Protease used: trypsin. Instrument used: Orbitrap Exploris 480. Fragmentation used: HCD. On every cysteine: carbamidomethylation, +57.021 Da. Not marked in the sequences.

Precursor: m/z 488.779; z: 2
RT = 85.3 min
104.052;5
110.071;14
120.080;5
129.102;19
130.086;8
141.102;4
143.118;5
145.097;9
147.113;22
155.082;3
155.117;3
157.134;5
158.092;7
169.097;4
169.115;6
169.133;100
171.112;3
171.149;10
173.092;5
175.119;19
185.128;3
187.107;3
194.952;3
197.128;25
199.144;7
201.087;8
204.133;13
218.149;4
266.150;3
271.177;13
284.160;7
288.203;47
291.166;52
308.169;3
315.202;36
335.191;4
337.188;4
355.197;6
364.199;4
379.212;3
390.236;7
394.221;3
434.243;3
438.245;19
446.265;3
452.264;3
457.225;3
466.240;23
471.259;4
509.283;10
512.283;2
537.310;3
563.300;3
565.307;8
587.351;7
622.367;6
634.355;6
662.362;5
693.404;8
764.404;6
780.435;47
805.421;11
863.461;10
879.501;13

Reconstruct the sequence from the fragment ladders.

A neutral mass of 975.543 Da follows from the precursor at m/z 488.779 with charge 2+.

y series, C-terminal residue first, counted from water plus a proton (19.018):
y1 147.113: +128.095 = K
y2 218.149: +71.036 = A
y3 315.202: +97.053 = P
y4 452.264: +137.062 = H
y5 509.283: +57.019 = G
y6 622.367: +113.084 = L/I
y7 693.404: +71.037 = A
y8 780.435: +87.031 = S
y9 879.501: +99.066 = V
Difference between MH+ and the last y ion: 97.05 = P

b ions in order from the N-terminus, measured from a proton (1.007):
b2 197.128: +196.121 = a mass that would fit P + V
b3 284.160: +87.032 = S
b4 355.197: +71.037 = A
b(n) 662.362: +307.165 = a stretch of undetermined residues
Mass difference, last b ion to MH+ minus H2O: 296.18 = a stretch of undetermined residues

Calculated mass 975.550 Da; matched peptide PVSAIGHPAK. Telling L from I takes more than these masses.

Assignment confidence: probable
Assignments:
- H immonium, 110.071
- y1-H2O, 129.102
- y1-NH3, 130.086
- internal-PA-CO, 141.102
- internal-IG-CO, 143.118
- y1, 147.113
- internal-AI-CO, 157.134
- internal-PA, 169.097
- a2, 169.133
- internal-IG, 171.112
- internal-AI, 185.128
- internal-VS, 187.107
- b2, 197.128
- y2, 218.149
- b3-H2O, 266.150
- b3, 284.160
- internal-IGH, 308.169
- y3, 315.202
- b4-H2O, 337.188
- b4, 355.197
- y4, 452.264
- y5, 509.283
- y6, 622.367
- b7, 662.362
- y7, 693.404
- y8, 780.435
- y9, 879.501